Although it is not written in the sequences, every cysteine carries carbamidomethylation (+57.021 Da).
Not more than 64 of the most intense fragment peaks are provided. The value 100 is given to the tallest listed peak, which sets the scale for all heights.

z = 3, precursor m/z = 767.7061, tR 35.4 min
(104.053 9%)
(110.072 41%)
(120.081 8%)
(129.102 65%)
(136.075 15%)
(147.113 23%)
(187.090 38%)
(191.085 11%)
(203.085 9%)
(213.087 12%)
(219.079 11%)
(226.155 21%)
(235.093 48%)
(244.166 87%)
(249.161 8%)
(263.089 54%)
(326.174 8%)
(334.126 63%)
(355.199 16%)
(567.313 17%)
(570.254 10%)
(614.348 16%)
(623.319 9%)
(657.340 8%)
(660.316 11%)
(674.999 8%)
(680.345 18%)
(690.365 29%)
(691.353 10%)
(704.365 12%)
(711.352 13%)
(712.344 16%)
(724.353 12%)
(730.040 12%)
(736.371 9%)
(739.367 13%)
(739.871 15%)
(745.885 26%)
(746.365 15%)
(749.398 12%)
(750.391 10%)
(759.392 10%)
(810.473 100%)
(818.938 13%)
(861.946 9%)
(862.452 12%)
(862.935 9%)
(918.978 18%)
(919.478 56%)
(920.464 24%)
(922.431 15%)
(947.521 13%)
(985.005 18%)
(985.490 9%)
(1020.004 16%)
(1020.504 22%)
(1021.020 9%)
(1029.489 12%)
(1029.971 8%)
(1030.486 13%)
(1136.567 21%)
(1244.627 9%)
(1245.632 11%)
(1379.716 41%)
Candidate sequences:
1) MMAMNSKQPFGMHPVLQEPK - almost certain
Modified residues: none | Error: +1.2 ppm
Assigned peaks:
147.113: y1+
244.166: y2+
614.348: y5+
810.473: y7+
947.521: y8+
1379.716: y12+
690.365: y12++
861.946: y15++
918.978: y16++
1020.004: y18++
680.345: y18+++
263.089: b2+
334.126: b3+
1029.489: b18++
129.102: y1-H2O+
226.155: y2-H2O+
355.199: y3-H2O+
745.885: y13-NH3++
235.093: a2+
203.085: int(MA)
567.313: int(PVLQE)
570.254: int(PFGMH)
104.053: imm M
110.072: imm H
120.081: imm F
862.452: y15++ 13C
1020.504: y18++ 13C

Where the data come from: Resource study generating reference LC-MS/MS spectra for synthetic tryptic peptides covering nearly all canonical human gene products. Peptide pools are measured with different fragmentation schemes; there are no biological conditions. Recorded for this sample: run type: standard. Frag. method: HCD. The peptides are synthetic standards.